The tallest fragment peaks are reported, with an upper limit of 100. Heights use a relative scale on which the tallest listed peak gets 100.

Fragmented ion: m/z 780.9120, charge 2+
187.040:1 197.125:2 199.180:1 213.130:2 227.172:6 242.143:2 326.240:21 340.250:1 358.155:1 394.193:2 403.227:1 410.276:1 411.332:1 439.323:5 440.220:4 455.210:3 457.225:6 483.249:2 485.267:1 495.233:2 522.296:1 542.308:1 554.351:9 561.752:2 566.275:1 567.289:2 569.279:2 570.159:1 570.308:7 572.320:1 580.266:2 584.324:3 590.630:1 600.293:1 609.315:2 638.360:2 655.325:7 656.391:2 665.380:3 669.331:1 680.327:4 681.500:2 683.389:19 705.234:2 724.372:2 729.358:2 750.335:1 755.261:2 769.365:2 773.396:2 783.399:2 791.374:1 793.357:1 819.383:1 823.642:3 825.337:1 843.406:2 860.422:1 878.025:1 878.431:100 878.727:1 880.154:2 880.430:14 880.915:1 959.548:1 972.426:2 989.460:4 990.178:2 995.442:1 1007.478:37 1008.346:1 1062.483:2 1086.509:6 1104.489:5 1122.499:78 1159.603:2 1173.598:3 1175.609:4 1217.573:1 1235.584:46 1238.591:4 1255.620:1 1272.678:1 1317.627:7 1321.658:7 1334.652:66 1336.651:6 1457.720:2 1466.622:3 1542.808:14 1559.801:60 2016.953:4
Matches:
1. LIVLDEPTNYLDR 0.99
Theoretical neutral mass: 1559.8195 Da
Mass error: -6.5 ppm
Share of listed intensity explained: 66%
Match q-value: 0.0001
Protein: Elongation factor 3 (PDIGIT_LOCUS7130, A0A9W4UFS0)
Protein's organism: Periconia digitata
Neutral mass: 1559.809 Da
Peptide ends: one end was not made by the enzyme
Residues the ladder does not order: P7-T8, N9-Y10, L11-R13
Assignments: 199.18 is a2 | 227.17 is b2 | 326.24 is b3 | 403.23 is y3 | 411.33 is a4 | 439.32 is b4 | 455.21 is int(LDEP) | 457.23 is int(VLDE) | 495.23 is y8-H2O^2 | 554.35 is b5 | 561.75 is y9^2 | 665.38 is b6-H2O | 680.33 is y5 | 683.39 is b6 | 724.37 is y12^2 | 860.42 is y7-H2O | 878.43 is y7 | 989.46 is y8-H2O | 1007.48 is y8 | 1104.49 is y9-H2O | 1122.50 is y9 | 1217.57 is y10-H2O | 1235.58 is y10 | 1317.63 is y11-NH3 | 1334.65 is y11

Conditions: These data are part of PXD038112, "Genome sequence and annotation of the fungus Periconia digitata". Derived from Periconia digitata. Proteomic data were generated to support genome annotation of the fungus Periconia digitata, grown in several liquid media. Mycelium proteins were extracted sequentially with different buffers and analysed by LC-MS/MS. Recorded for this sample: strain: Y3 (CNCM I-4278); material: mycelium. Protease: trypsin. The instrument was timsTOF Pro.